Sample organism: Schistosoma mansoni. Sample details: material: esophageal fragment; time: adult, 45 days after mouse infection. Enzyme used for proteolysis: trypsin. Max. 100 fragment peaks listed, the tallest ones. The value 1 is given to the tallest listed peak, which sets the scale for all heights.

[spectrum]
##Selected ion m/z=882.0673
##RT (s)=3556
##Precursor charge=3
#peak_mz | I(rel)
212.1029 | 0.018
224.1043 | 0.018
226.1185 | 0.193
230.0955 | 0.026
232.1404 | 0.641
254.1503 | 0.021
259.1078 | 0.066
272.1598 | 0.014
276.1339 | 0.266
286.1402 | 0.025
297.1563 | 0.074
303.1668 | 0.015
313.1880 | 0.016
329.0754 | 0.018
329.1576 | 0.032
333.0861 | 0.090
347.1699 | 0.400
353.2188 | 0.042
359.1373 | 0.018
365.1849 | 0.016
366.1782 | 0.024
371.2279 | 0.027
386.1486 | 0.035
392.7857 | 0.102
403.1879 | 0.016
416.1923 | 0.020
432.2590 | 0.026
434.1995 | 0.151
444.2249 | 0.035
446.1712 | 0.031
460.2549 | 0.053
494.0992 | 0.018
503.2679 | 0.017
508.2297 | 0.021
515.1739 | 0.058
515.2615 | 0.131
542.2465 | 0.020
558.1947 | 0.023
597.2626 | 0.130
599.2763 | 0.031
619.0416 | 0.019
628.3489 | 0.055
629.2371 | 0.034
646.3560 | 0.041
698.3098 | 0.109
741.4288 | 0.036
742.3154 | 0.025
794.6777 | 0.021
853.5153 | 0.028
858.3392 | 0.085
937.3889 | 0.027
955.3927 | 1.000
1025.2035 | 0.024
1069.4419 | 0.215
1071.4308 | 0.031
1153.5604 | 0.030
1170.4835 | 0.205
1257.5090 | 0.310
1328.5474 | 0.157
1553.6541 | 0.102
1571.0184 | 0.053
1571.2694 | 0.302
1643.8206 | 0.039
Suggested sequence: FQALSVLGDC(+57.02)PQASTNPC(+57.02)TYSN(+0.98)GR (fairly confident)
Modifications: carbamidomethylation on C10, carbamidomethylation on C18 and deamidation on N22; Chemical formula: C110H170N32O40S2; Calculated mass: 2643.1694 Da; Mass error: +4.1 ppm; Intensity explained: 80%; Bonds covered: 15 of 23; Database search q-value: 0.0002; Measured neutral mass: 2643.180 Da; Order not shown by the fragments: F1-Q2, S5-V6, L7-C10, P11-Q12, S21-N22, G23-R24
Peak identities:
- 212.1029: int. NP
- 226.1185: int. PQ
- 232.1404: y2
- 254.1503: int. ALS-H2O
- 259.1078: b2-NH3
- 272.1598: int. ALS
- 276.1339: b2
- 286.1402: int. LGD
- 297.1563: int. PQA
- 313.1880: int. QAL
- 329.1576: b3-H2O
- 333.0861: int. GDC(+57.02)
- 347.1699: b3
- 359.1373: int. PC(+57.02)T
- 371.2279: int. ALSV
- 386.1486: int. C(+57.02)PQ
- 416.1923: y4-H2O
- 432.2590: a4
- 434.1995: y4
- 446.1712: int. LGDC(+57.02)
- 460.2549: b4
- 597.2626: y5
- 599.2763: int. PQASTN
- 628.3489: b6-H2O
- 646.3560: b6
- 698.3098: y6
- 741.4288: b7-H2O
- 858.3392: y7
- 937.3889: y8-H2O
- 955.3927: y8
- 1069.4419: y9
- 1170.4835: y10
- 1257.5090: y11
- 1328.5474: y12
- 1553.6541: y14